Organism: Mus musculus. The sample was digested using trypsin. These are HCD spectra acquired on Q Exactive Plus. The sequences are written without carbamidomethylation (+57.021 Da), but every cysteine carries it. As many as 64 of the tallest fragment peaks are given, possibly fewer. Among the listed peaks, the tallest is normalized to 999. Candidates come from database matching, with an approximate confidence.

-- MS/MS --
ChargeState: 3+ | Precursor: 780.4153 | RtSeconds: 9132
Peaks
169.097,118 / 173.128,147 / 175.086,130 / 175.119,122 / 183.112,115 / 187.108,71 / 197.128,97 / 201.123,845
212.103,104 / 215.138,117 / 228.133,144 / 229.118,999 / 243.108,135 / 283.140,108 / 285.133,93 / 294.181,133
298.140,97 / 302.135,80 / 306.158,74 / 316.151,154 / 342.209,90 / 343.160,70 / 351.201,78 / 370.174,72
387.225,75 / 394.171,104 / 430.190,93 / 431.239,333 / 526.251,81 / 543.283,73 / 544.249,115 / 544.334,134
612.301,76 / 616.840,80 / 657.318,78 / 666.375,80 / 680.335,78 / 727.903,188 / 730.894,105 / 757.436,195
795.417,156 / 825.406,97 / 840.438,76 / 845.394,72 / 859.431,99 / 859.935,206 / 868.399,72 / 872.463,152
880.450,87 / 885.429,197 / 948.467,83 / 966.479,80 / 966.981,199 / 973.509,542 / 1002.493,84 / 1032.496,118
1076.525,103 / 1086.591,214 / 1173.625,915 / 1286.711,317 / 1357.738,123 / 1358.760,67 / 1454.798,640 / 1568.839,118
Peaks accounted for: 294.181 = y2, 431.239 = y3, 757.436 = y6, 872.463 = y7, 973.509 = y8, 1086.591 = y9, 1173.625 = y10, 1286.711 = y11, 1357.738 = y12, 1454.798 = y13, 727.903 = y13++, 1568.839 = y14, 229.118 = b2, 885.429 = b8, 840.438 = y15-NH3++, 526.251 = b5-H2O, 868.399 = b8-NH3, 201.123 = a2, 169.097 = internal PA, 197.128 = internal IT-H2O, 212.103 = internal NP, 215.138 = internal IT, 228.133 = internal VQ, 243.108 = internal QN, 283.140 = internal NPA, 285.133 = internal HF, 298.140 = internal LSD-H2O, 302.135 = internal SDV, 316.151 = internal LSD, 343.160 = internal DVQ, 430.190 = internal SDVQ
Plausible peptides:
1. VELSDVQNPAISITDNVLHFK | high, 99%
Modified residues: none | Calculated monoisotopic mass: 2338.2169 Da | Precursor mass error: +3.1 ppm | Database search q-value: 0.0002